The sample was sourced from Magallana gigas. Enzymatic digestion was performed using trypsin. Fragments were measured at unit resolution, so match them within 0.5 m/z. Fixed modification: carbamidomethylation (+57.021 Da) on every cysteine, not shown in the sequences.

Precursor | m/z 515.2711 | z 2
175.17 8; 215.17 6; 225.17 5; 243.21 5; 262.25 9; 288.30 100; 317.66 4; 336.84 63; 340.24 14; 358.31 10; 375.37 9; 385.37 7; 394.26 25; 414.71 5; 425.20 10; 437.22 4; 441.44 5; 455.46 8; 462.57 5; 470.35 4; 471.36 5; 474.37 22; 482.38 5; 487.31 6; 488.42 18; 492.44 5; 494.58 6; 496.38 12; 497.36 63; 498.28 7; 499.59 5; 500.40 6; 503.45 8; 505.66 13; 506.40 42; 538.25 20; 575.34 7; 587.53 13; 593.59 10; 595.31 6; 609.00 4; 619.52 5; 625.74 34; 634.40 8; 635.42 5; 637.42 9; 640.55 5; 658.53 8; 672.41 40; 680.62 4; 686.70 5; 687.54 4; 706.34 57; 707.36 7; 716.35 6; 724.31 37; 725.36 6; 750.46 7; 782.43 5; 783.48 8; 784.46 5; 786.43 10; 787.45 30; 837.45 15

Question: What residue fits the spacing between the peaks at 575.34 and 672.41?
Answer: gap=97.07; residue=proline (P); residue mass=97.05

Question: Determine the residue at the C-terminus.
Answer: Arginine, R.

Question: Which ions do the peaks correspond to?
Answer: 175.17 = y1; 288.30 = y2; 474.37 = y3; 575.34 = y4; 672.41 = y5; 336.84 = y5^2; 787.45 = y6; 394.26 = y6^2; 243.21 = b2; 358.31 = b3; 225.17 = b2-H2O; 340.24 = b3-H2O; 437.22 = b4-H2O; 538.25 = b5-H2O; 724.31 = b6-H2O; 837.45 = b7-H2O; 215.17 = a2; 506.40 = p-H2O^2; 725.36 = b6-H2O+i

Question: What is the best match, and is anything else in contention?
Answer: ELDPTWLR
Estimated probability: 99%

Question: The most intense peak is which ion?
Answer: The peak at m/z 288.30 belongs to y2, i.e. the last 2 residues (LR), charge 1+.

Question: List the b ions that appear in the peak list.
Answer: b2 and b3.

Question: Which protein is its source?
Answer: Mitochondrial potassium channel ATP-binding subunit (CGI_10015190, K1PYF9), residues 514 to 521 (not unique: other genes encoding it, 2).